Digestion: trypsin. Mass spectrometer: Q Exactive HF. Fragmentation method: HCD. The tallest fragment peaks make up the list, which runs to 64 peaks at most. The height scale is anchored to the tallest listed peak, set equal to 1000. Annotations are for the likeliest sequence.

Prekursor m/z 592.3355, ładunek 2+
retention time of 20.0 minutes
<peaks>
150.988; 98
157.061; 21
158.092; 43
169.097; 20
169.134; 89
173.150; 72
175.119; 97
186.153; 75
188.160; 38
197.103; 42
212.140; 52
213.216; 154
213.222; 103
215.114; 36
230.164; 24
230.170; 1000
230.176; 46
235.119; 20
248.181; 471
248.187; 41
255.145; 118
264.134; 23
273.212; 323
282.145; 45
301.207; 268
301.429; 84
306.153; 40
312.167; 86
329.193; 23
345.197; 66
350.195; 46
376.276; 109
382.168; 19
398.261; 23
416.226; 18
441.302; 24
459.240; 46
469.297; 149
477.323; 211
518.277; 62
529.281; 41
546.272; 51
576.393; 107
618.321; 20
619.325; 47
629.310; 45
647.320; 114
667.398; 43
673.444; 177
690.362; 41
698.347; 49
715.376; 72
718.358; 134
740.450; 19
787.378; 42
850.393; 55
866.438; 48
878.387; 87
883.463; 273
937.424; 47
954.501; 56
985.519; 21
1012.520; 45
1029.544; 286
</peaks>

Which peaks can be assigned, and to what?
{"y1": 175.119, "y3": 329.193, "y4": 416.226, "y6": 618.321, "y7": 715.376, "y9": 883.463, "b1": 301.207, "b2": 398.261, "b3": 469.297, "b5": 667.398, "y1-NH3": 158.092, "y2-NH3": 255.145, "y3-NH3": 312.167, "y7-NH3": 698.347, "y9-NH3": 866.438, "a1": 273.212, "a3": 441.302, "cleaved tag": 230.170}

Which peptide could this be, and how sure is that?
[+229.1629]-APAPTTSGPR
Conf.: confident, 99%
Apparently also in the isolation window: [+229.1629]-DNSTAC[+57.0215]SHPVTK[+229.1629] [z=3] - y1 376.276, b2 459.240, y2 477.323, b3 546.272, y3 576.393, b4 647.320, y4 673.444, b5 718.358, b6 878.387